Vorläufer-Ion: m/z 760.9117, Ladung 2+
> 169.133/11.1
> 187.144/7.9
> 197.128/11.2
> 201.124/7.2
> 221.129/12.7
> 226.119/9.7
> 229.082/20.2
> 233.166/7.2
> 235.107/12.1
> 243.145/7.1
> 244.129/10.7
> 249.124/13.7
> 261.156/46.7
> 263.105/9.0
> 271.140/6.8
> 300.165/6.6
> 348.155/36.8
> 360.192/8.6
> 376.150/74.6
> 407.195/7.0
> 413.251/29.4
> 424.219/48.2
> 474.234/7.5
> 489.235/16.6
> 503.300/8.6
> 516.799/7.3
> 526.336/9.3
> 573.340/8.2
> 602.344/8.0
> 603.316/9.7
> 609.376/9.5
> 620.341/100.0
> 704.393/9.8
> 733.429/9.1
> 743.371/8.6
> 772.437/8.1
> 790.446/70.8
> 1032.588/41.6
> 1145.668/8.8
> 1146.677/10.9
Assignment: (ac)-ADFLK(gg)GLPVYNK
Estimated confidence: 0.99
Chemical formula: C71H109N17O20
Error: +3.5 ppm
Bond coverage: 9 of 11
Observed mass: 1519.809 Da
Stretches of unproven order: P8-V9, N11-K12
Marked peaks:
> 169.133/11.1 <int PV-CO>
> 187.144/7.9 <n/a>
> 197.128/11.2 <int PV>
> 201.124/7.2 <n/a>
> 221.129/12.7 <n/a>
> 226.119/9.7 <n/a>
> 229.082/20.2 <b2>
> 233.166/7.2 <n/a>
> 235.107/12.1 <int DF-CO>
> 243.145/7.1 <y2-H2O>
> 244.129/10.7 <y2-NH3>
> 249.124/13.7 <n/a>
> 261.156/46.7 <y2>
> 263.105/9.0 <int DF>
> 271.140/6.8 <n/a>
> 300.165/6.6 <int K(gg)G>
> 348.155/36.8 <a3>
> 360.192/8.6 <int PVY>
> 376.150/74.6 <b3>
> 407.195/7.0 <y3-NH3>
> 413.251/29.4 <int LK(gg)G>
> 424.219/48.2 <y3>
> 474.234/7.5 <int PVYN>
> 489.235/16.6 <b4>
> 503.300/8.6 <int FLK(gg)>
> 516.799/7.3 <y8++>
> 526.336/9.3 <int LK(gg)GL>
> 573.340/8.2 <y9++>
> 602.344/8.0 <n/a>
> 603.316/9.7 <y5-NH3>
> 609.376/9.5 <n/a>
> 620.341/100.0 <y5>
> 704.393/9.8 <y11++>
> 733.429/9.1 <y6>
> 743.371/8.6 <n/a>
> 772.437/8.1 <n/a>
> 790.446/70.8 <y7>
> 1032.588/41.6 <y8>
> 1145.668/8.8 <y9>
> 1146.677/10.9 <y9 M+1>

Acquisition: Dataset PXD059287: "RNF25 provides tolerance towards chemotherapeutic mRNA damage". Source organism: Homo sapiens. Experimental condition: strain: HAP1; material: cells; dose: 5 µM; time: 4 hours; extract: diGly (ubiquitin remnant) peptide enrichment. Proteolysis was carried out with trypsin. Spectra from Q Exactive Plus, fragmentation method HCD.